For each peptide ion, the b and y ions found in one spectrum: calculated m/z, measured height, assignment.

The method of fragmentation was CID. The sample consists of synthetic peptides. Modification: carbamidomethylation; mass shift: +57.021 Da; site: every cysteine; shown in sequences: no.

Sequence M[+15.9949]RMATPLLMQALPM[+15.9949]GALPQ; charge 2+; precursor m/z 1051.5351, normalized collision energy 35
1955.03 | 1 "y18"
1858.94 | 30 "b17"
1798.93 | 1 "y17"
1745.86 | 9 "b16"
1674.82 | 2 "b15"
1667.89 | 1 "y16"
1617.80 | 2 "b14"
1596.85 | 4 "y15"
1495.80 | 10 "y14"
1470.76 | 2 "b13"
1398.75 | 2 "y13"
1373.71 | 100 "b12"
1285.66 | 4 "y12"
1260.63 | 15 "b11"
1189.59 | 9 "b10"
1172.58 | 7 "y11"
1061.53 | 11 "b9"
978.50 | 18 "b18²⁺"
978.02 | 15 "y18²⁺"
930.49 | 97 "b8"
929.97 | 97 "b17²⁺"
913.48 | 8 "y9"
873.43 | 29 "b16²⁺"
842.44 | 11 "y8"
837.91 | 4 "b15²⁺"
817.41 | 8 "b7"
809.40 | 3 "b14²⁺"
735.89 | 1 "b13²⁺"
729.36 | 62 "y7"
704.32 | 3 "b6"
687.36 | 2 "b12²⁺"
632.31 | 2 "y6"
607.27 | 10 "b5"
531.27 | 1 "b9²⁺"
506.22 | 3 "b4"
485.27 | 1 "y5"
435.18 | 1 "b3"
428.25 | 1 "y4"
357.21 | 3 "y3"
304.14 | 1 "b2"

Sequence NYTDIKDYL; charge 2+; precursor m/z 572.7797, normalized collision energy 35
1030.51 | 1 "y8"
1013.46 | 18 "b8"
867.45 | 100 "y7"
850.39 | 8 "b7"
766.40 | 25 "y6"
735.37 | 1 "b6"
651.37 | 12 "y5"
607.27 | 9 "b5"
538.29 | 15 "y4"
515.76 | 10 "y8²⁺"
507.23 | 12 "b8²⁺"
494.19 | 7 "b4"
434.23 | 1 "y7²⁺"
425.70 | 2 "b7²⁺"
410.19 | 1 "y3"
383.70 | 1 "y6²⁺"
379.16 | 7 "b3"
368.19 | 1 "b6²⁺"
326.19 | 1 "y5²⁺"
295.17 | 3 "y2"
278.11 | 33 "b2"

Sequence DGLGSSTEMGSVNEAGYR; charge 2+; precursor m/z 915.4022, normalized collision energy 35
1655.69 | 5 "b17"
1544.66 | 3 "y15"
1492.62 | 2 "b16"
1487.64 | 5 "y14"
1435.60 | 12 "b15"
1400.61 | 31 "y13"
1364.56 | 17 "b14"
1313.58 | 18 "y12"
1235.52 | 3 "b13"
1212.53 | 26 "y11"
1121.48 | 11 "b12"
1083.49 | 59 "y10"
1022.41 | 8 "b11"
952.45 | 100 "y9"
935.38 | 8 "b10"
895.43 | 28 "y8"
878.36 | 27 "b9"
857.89 | 11 "y17²⁺"
829.38 | 8 "y16²⁺"
808.39 | 27 "y7"
772.84 | 24 "y15²⁺"
747.32 | 18 "b8"
744.33 | 12 "y14²⁺"
709.33 | 63 "y6"
700.81 | 2 "y13²⁺"
657.29 | 1 "y12²⁺"
618.27 | 4 "b7"
595.28 | 15 "y5"
542.25 | 1 "y10²⁺"
517.23 | 4 "b6"
466.24 | 19 "y4"
430.19 | 8 "b5"
395.20 | 18 "y3"
343.16 | 3 "b4"
338.18 | 2 "y2"
286.14 | 1 "b3"